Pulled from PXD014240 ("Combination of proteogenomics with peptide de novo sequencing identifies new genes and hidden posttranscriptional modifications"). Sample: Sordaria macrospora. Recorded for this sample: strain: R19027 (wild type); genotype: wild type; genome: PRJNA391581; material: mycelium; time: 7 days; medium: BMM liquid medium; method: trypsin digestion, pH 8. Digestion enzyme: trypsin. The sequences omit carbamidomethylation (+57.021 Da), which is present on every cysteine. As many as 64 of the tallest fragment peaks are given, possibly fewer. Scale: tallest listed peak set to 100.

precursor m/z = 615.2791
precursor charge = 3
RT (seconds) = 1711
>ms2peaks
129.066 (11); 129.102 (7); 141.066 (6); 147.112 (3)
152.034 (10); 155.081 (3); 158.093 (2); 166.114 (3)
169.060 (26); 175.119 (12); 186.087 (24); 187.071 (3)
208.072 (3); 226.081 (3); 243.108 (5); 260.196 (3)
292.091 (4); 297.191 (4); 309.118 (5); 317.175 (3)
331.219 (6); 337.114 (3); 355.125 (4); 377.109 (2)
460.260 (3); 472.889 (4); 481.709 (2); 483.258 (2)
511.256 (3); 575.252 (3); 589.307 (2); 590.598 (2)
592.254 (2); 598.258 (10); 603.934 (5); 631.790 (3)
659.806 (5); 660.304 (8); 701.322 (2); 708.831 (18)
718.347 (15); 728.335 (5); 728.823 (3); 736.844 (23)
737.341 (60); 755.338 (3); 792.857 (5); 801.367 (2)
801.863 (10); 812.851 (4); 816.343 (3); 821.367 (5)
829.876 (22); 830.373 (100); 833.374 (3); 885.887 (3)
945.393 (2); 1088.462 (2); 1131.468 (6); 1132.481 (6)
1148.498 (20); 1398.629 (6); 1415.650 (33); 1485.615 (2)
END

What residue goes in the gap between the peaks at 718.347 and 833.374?
With a residue mass of 115.027, aspartate (D) matches the gap of 115.027.

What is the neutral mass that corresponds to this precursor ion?
(m/z − 1.00728) × 3 = 1842.815 Da.

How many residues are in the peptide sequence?
Residues: 16.

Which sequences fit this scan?
GQGEGPGIWEDEEERR - 99%

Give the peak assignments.
155.08: int(GP)
158.09: a2
166.11: y2^2+
169.06: b2-17
175.12: y1
186.09: b2
187.07: int(GE)
226.08: b3-17
243.11: b3
331.22: y2
355.13: b4-17
460.26: y3
481.71: y7^2+
589.31: y4
659.81: y10^2+
701.32: y5-17
718.35: y5
728.34: y12-17^2+
736.84: y12^2+
792.86: y13-17^2+
801.37: y13^2+
816.34: y6-17
821.37: y14-17^2+
829.88: y14^2+
833.37: y6
945.39: y7-17
1131.47: y8-17
1148.50: y8
1398.63: y11-17
1415.65: y11

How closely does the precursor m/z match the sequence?
Referenced to the computed m/z of 615.2784, the error is +1.2 ppm.